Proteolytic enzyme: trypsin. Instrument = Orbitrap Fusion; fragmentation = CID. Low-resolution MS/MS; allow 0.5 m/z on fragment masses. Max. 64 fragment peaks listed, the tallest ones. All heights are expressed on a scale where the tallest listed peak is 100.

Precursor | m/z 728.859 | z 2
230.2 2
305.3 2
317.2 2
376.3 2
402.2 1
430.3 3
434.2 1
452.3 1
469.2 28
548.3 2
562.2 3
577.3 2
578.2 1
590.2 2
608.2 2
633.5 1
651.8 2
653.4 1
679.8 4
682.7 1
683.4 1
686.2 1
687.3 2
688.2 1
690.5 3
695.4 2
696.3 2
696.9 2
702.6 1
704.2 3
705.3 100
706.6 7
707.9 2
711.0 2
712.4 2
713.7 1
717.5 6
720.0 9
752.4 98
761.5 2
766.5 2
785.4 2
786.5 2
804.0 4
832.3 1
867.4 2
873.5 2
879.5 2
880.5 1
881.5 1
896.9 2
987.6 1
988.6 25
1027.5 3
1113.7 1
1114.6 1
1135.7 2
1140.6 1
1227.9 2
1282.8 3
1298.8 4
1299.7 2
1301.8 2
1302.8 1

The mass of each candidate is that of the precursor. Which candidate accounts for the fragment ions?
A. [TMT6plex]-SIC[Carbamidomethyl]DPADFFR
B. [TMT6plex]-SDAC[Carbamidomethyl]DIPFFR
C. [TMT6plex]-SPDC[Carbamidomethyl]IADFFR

A. Matched b and y ions stand at 15 for A, 7 for B and 7 for C.

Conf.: firm
Assigned peaks: [(430.3, "b2"), (469.2, "y3"), (590.2, "b3"), (705.3, "b4"), (720.0, "precursor-H2O^2"), (752.4, "y6"), (988.6, "b7"), (1027.5, "y8"), (1135.7, "b8"), (1282.8, "b9")]